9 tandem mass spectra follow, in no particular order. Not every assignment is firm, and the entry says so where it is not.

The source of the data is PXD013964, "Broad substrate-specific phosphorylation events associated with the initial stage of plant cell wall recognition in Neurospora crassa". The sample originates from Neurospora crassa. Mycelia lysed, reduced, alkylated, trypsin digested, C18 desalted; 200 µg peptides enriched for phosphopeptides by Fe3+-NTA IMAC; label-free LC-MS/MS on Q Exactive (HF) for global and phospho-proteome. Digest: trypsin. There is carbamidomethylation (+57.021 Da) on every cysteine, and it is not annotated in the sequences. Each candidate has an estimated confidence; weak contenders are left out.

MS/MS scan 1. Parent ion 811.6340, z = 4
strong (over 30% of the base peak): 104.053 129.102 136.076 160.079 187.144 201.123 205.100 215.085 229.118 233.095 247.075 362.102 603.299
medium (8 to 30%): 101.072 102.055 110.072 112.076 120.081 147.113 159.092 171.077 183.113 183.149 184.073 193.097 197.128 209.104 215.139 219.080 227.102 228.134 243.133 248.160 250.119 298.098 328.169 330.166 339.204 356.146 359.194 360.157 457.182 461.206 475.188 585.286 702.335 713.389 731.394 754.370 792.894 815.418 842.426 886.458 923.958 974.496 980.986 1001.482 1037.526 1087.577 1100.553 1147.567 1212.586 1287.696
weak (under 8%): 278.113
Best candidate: MTLDMDLEGYLNYVCHSLLGWKPEETK at M+1, probability 0.99
Protein match: S-adenosyl-L-methionine-dependent methyltransferase (NCU04910, Q7S3V7); Precursor neutral mass: 3242.507 Da (M+1 peak)
Peak labels: y1 at 147.113, y2 at 248.160, y5 at 603.299, y6 at 731.394, y8 at 974.496, y9 at 1087.577, y11 at 1287.696, y13++ at 792.894, y14++ at 842.426, y15++ at 923.958, y16++ at 980.986, y17++ at 1037.526, y19++ at 1147.567, b2 at 233.095, b4 at 461.206, y1-H2O at 129.102, y3-H2O at 359.194, y5-H2O at 585.286, y6-H2O at 713.389, b2-H2O at 215.085, b3-H2O at 328.169, a2 at 205.100, int SL-H2O at 183.113, int TL-CO at 187.144, int TL-H2O at 197.128, int SL at 201.123, int TL at 215.139, int DM-CO at 219.080, int PE at 227.102, int LN at 228.134, int LD at 229.118, int LE at 243.133, int DM at 247.075, int NY-CO at 250.119, int NY at 278.113, int CH at 298.098, int TLD at 330.166, int PEE at 356.146, int LDM at 360.157, int DMD at 362.102, int LDMD at 475.188, immonium E at 102.055, immonium M at 104.053, immonium H at 110.072, immonium Y at 136.076, immonium W at 159.092

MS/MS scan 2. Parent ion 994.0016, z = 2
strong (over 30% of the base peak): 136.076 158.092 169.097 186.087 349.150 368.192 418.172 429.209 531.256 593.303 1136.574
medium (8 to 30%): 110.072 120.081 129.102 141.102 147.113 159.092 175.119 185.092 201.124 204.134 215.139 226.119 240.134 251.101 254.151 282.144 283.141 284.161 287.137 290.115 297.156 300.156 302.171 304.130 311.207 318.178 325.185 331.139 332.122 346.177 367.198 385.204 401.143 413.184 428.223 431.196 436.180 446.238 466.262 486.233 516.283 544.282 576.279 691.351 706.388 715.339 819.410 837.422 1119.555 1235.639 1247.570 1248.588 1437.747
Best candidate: NAYSITTVPTTMLFQNGK at M+1, probability 0.99
Protein match: Thioredoxin (NCU02520, Q7SHU3); Precursor neutral mass: 1985.989 Da (M+1 peak)
Peak labels: y1 at 147.113, y2 at 204.134, y3 at 318.178, y4 at 446.238, y5 at 593.303, y6 at 706.388, y7 at 837.422, y10 at 1136.574, y11 at 1235.639, y13 at 1437.747, b2 at 186.087, b3 at 349.150, b4 at 436.180, y1-H2O at 129.102, y4-H2O at 428.223, y4-NH3 at 429.209, y5-NH3 at 576.279, y10-NH3 at 1119.555, b3-H2O at 331.139, b3-NH3 at 332.122, b4-H2O at 418.172, b5-H2O at 531.256, a2 at 158.092, int SI at 201.124, int IT at 215.139, int YS at 251.101, int PTT-H2O at 282.144, int SIT-H2O at 284.161, int PTT at 300.156, int SIT at 302.171, int TML at 346.177, int PTTM at 431.196, int PTTML at 544.282, int PTTMLF at 691.351, immonium F at 120.081, immonium Y at 136.076

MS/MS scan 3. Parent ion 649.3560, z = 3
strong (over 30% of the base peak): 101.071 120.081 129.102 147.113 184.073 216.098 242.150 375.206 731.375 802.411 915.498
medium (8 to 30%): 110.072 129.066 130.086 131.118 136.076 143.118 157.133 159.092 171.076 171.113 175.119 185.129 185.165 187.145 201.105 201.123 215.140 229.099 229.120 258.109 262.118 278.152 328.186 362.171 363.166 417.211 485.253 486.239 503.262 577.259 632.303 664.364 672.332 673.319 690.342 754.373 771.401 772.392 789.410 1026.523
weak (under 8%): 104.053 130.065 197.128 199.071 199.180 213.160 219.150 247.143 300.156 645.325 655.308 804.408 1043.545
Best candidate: TNFVDLVLQLAVEQPMK at M+1, probability 0.99
Protein match: Cap binding protein (NCU04187, Q1K7E2); Precursor neutral mass: 1945.046 Da (M+1 peak)
Peak labels: y1 at 147.113, y2 at 278.152, y3 at 375.206, y4 at 503.262, y5 at 632.303, y6 at 731.375, y7 at 802.411, y8 at 915.498, y9 at 1043.545, b2 at 216.098, b3 at 363.166, b5 at 577.259, b6 at 690.342, b7 at 789.410, y1-H2O at 129.102, y1-NH3 at 130.086, y4-H2O at 485.253, y4-NH3 at 486.239, y9-NH3 at 1026.523, b2-NH3 at 199.071, b6-H2O at 672.332, b6-NH3 at 673.319, b7-H2O at 771.401, b7-NH3 at 772.392, int AV-CO at 143.118, int LA-CO at 157.133, int AV at 171.113, int LA at 185.129, int LV-CO at 185.165, int PM-CO at 201.105, int LV at 213.160, int FV-CO at 219.150, int PM at 229.099, int LQ at 242.150, int FV at 247.143, int EQ at 258.109, int NF at 262.118, int AVE at 300.156, int VDL at 328.186, int FVD at 362.171, immonium Q at 101.071, immonium M at 104.053, immonium F at 120.081

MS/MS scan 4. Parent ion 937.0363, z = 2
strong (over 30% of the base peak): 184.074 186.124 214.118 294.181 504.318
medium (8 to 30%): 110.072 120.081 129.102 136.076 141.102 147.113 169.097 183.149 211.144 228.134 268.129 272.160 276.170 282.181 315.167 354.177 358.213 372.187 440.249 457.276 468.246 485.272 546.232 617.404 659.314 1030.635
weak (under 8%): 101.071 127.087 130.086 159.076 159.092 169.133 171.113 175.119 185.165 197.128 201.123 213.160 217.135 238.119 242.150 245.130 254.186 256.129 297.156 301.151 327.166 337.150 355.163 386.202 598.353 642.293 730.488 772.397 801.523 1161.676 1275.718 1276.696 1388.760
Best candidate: NVTGLINMTQAILPIFK, probability 0.99
Protein match: Oxidoreductase (NCU08044, Q7SAJ7); Precursor neutral mass: 1872.058 Da
Peak labels: y1 at 147.113, y2 at 294.181, y4 at 504.318, y5 at 617.404, y6 at 730.488, y7 at 801.523, y9 at 1030.635, y10 at 1161.676, y11 at 1275.718, b2 at 214.118, b3 at 315.167, b4 at 372.187, b5 at 485.272, b6 at 598.353, y1-H2O at 129.102, y1-NH3 at 130.086, y2-H2O at 276.170, b3-H2O at 297.156, b4-H2O at 354.177, b4-NH3 at 355.163, b5-NH3 at 468.246, a2 at 186.124, a5 at 457.276, int TG at 159.076, int GL at 171.113, int LP-CO at 183.149, int VT at 201.123, int LP at 211.144, int IN at 228.134, int TGL at 272.160, int TQA at 301.151, int PIF at 358.213, immonium Q at 101.071, immonium F at 120.081

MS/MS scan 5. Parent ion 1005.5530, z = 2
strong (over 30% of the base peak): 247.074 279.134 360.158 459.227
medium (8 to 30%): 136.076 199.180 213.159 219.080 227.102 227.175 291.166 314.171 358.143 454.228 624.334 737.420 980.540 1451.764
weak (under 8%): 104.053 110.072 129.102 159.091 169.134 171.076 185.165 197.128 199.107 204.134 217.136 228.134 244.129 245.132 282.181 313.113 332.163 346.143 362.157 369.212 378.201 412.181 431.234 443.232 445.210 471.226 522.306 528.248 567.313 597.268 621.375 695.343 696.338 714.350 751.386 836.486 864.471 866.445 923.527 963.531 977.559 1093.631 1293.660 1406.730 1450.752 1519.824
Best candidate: LINDTVGWVLHSALLVPY, probability 0.35
Precursor neutral mass: 2009.091 Da
Peak labels: y2 at 279.134, y3 at 378.201, b2 at 227.175, b13 at 1406.730, b14 at 1519.824, y10-H2O at 1093.631, a2 at 199.180, immonium H at 110.072, immonium Y at 136.076, immonium W at 159.091

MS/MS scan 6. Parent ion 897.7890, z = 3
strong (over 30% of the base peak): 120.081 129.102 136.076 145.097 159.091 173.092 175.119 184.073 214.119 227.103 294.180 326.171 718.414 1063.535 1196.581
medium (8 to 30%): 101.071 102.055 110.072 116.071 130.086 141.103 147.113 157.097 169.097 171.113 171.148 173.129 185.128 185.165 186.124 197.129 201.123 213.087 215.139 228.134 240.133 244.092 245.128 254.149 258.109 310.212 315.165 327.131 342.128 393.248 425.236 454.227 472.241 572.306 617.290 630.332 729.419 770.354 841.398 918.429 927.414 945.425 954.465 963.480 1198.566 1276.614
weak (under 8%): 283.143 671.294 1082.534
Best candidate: TAEGLYYFLASVVNVTEDPEVVFK at M+1, probability 0.65 / TAEGLYYFLASVVN[Deamidated]VTEDPEVVFK, probability 0.20
Protein match: Clathrin heavy chain (NCU02510, Q7SHV2); Precursor neutral mass: 2690.345 Da (M+1 peak)
Peak labels (top candidate): y1 at 147.113, y2 at 294.180, y3 at 393.248, y3++ at 197.129, y6 at 718.414, y9 at 1063.535, b2 at 173.092, b5 at 472.241, b8 at 945.425, y1-H2O at 129.102, y1-NH3 at 130.086, b5-H2O at 454.227, b6-H2O at 617.290, b8-H2O at 927.414, b11-H2O at 1198.566, a2 at 145.097, int AEG at 258.109, int NVT at 315.165, int PEV at 326.171, int EDP at 342.128, int PEVVF at 572.306, immonium E at 102.055, immonium F at 120.081, immonium Y at 136.076

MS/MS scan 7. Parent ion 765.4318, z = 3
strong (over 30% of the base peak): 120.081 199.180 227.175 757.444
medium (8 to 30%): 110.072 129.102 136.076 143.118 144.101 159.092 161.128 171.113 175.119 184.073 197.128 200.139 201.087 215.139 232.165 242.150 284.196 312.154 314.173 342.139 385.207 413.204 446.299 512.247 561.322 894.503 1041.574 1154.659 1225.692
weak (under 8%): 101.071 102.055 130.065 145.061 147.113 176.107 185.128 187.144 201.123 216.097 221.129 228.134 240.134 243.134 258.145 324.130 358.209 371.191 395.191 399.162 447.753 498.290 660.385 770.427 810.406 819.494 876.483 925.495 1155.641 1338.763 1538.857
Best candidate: no confident match
Precursor neutral mass: 2293.274 Da

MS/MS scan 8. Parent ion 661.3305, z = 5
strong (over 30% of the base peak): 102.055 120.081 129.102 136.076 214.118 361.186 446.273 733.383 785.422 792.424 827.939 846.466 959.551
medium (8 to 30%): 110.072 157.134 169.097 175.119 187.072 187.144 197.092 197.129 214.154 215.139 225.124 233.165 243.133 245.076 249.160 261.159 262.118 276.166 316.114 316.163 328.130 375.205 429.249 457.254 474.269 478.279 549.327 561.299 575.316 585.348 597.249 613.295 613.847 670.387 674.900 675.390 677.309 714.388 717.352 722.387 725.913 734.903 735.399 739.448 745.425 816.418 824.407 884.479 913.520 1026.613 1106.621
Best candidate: Q[Deamidated]LENEKEEELEYLADEIEALKAEGRPQK, probability 0.75 / QLEN[Deamidated]EKEEELEYLADEIEALKAEGRPQK, probability 0.10 / QLENEKEEELEYLADEIEALKAEGRPQK at M+1, probability 0.05
Protein match: Fatty acid synthase subunit alpha (cel-1, V5IMT9); Precursor neutral mass: 3301.616 Da
Peak labels (top candidate): y5 at 585.348, y6 at 714.388, y7 at 785.422, y8 at 913.520, y9 at 1026.613, y10++ at 549.327, y11++ at 613.847, y12++ at 670.387, y13++ at 734.903, y14++ at 792.424, y15++ at 827.939, y16++ at 884.479, b2 at 243.133, y1-H2O at 129.102, y13-H2O++ at 725.913, b2-H2O at 225.124, b5-H2O at 597.249, a1 at 102.055, a2 at 215.139, int ADE at 316.114, immonium Y at 136.076, y13++ isotope at 735.399

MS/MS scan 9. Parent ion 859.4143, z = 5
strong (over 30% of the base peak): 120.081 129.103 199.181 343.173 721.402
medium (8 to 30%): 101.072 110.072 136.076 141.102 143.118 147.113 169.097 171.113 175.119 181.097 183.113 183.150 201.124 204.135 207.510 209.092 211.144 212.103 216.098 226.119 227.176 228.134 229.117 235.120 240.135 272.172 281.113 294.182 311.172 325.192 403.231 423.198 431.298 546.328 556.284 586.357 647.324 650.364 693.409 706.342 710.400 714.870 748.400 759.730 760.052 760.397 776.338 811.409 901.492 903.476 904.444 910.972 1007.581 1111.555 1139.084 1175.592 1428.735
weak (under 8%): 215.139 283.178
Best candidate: RADPPIAPT[Phospho]PQNT[Phospho]PLNTAPISSHAQQPGVASIKEEDLDR at M+1, probability 0.70 / RADPPIAPT[Phospho]PQNTPLNT[Phospho]APISSHAQQPGVASIKEEDLDR at M+1, probability 0.10
Precursor neutral mass: 4292.035 Da (M+1 peak)
Peak labels (top candidate): y1 at 175.119, y3 at 403.231, y6 at 776.338, y7 at 904.444, y10 at 1175.592, y13 at 1428.735, y13++ at 714.870, y21++ at 1139.084, y21+++ at 759.730, b3 at 343.173, b6 at 650.364, b7 at 721.402, b4-NH3 at 423.198, b4-NH3++ at 212.103, b9-H3PO4 at 901.492, a7 at 693.409, int GVA at 228.134, immonium Q at 101.072, immonium H at 110.072